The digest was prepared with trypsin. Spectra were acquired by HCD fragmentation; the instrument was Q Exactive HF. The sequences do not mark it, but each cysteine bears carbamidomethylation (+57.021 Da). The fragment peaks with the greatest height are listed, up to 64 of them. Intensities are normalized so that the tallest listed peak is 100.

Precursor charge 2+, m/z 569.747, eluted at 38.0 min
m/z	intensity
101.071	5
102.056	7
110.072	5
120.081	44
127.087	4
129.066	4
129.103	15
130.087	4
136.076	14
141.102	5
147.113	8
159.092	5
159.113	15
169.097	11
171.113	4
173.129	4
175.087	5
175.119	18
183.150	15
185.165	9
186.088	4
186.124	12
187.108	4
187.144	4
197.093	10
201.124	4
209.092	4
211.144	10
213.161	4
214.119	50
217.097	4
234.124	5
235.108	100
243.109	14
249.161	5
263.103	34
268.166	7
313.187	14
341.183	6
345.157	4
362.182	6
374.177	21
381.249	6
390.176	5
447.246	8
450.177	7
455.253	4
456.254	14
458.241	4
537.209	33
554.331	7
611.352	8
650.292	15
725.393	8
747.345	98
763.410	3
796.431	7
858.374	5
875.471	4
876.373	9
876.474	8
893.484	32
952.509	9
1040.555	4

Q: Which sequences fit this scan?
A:
  DFEPLSCDR - 99%

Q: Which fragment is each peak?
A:
imm(E) 102.056
imm(F) 120.081
internal LS-CO 173.129
y1 175.119
internal PL-CO 183.150
internal LS 201.124
internal PL 211.144
a2 235.108
b2 263.103
y6(2+) 374.177
y3 450.177
y4 537.209
y5 650.292
y6 747.345
y7-H2O 858.374

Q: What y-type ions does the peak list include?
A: y1, y3, y4, y5 and y6.